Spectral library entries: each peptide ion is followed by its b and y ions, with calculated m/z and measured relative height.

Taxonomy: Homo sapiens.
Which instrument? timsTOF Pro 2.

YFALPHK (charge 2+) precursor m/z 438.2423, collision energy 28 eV
284.172 64 y2
311.139 70 b2
381.224 100 y3
382.176 36 b3
494.309 51 y4
565.346 99 y5
712.414 90 y6

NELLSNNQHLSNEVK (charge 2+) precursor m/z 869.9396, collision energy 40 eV
244.093 81 b2
246.181 100 y2
357.177 93 b3
470.261 37 b4
489.267 76 y4
557.293 57 b5
576.299 82 y5
689.383 54 y6
826.442 40 y7
913.437 34 b8
1163.580 33 b10
1182.586 72 y10

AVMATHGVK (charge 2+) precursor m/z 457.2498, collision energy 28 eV
302.153 22 b3
303.203 5 y3
373.190 21 b4
440.262 41 y4
541.309 32 y5
612.346 81 y6
743.387 100 y7
842.455 18 y8

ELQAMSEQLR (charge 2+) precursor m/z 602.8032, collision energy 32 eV
243.134 29 b2
288.203 19 y2
371.193 47 b3
416.262 27 y3
442.230 27 b4
545.304 36 y4
573.270 18 b5
632.336 100 y5
660.302 18 b6
763.377 35 y6
834.414 97 y7
962.472 18 y8
1030.487 8 b9

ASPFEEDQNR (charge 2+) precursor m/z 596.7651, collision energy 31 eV
256.129 27 b3
289.162 20 y2
403.198 34 b4
417.220 20 y3
532.240 64 b5
532.247 54 y4
661.283 100 b6
661.290 62 y5
790.333 62 y6
937.401 51 y7
1034.454 21 y8

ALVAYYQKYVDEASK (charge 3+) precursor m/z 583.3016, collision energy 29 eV
234.145 33 y2
284.197 52 b3
305.182 40 y3
434.225 47 y4
470.243 55 y8^2
534.272 66 y9^2
549.251 44 y5
615.804 38 y10^2
648.320 44 y6
697.335 100 y11^2
732.854 25 y12^2
782.388 93 y13^2
809.419 52 b7
811.383 23 y7
838.930 44 y14^2
939.478 53 y8
1067.537 25 y9

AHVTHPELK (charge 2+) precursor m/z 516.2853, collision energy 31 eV
209.103 32 b2
260.197 67 y2
308.172 39 b3
389.239 22 y3
409.219 18 b4
486.292 100 y4
546.278 27 b5
623.351 29 y5
643.331 33 b6
724.399 34 y6
772.374 6 b7
823.467 36 y7
885.458 6 b8
960.526 6 y8

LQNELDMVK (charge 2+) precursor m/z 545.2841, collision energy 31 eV
242.150 95 b2
246.181 54 y2
377.222 59 y3
485.235 69 b4
492.249 100 y4
605.333 65 y5
713.346 55 b6
734.375 14 y6
844.387 13 b7
848.418 78 y7
976.477 15 y8

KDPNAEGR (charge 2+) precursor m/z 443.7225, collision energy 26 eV
232.140 13 y2
244.129 36 b2
361.183 10 y3
432.220 14 y4
526.262 22 b5
546.263 21 y5
643.316 100 y6
655.305 10 b6
758.343 28 y7

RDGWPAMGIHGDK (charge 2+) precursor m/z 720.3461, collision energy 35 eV
272.135 59 b2
319.161 55 y3
456.220 100 y4
515.236 48 b4
626.326 26 y6
683.326 49 b6
757.366 31 y7
814.366 54 b7
871.388 71 b8
925.456 11 y9
984.472 46 b9

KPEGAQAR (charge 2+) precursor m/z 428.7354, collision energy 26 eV
246.156 26 y2
355.198 25 b3
374.215 12 y3
445.252 27 y4
502.273 41 y5
611.315 21 b6
631.316 79 y6
682.352 11 b7
728.369 100 y7

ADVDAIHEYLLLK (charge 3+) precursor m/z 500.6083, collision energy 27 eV
260.197 62 y2
286.140 42 b3
373.281 46 y3
401.167 9 b4
458.269 81 y7^2
486.365 22 y4
550.329 42 y9^2
607.843 78 y10^2
649.428 19 y5
657.377 100 y11^2
714.890 23 y12^2
778.471 22 y6
915.530 31 y7
1214.678 25 y10

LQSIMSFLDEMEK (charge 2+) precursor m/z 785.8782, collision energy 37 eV
242.150 100 b2
276.155 83 y2
329.182 76 b3
407.196 19 y3
442.266 43 b4
536.238 41 y4
651.265 43 y5
764.349 17 y6
998.450 60 y8
1129.490 38 y9
1329.606 72 y11

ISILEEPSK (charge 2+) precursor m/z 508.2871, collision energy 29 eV
234.145 22 y2
314.207 42 b3
331.198 99 y3
427.292 34 b4
460.240 82 y4
589.283 34 y5
702.367 100 y6
815.451 56 y7
902.483 62 y8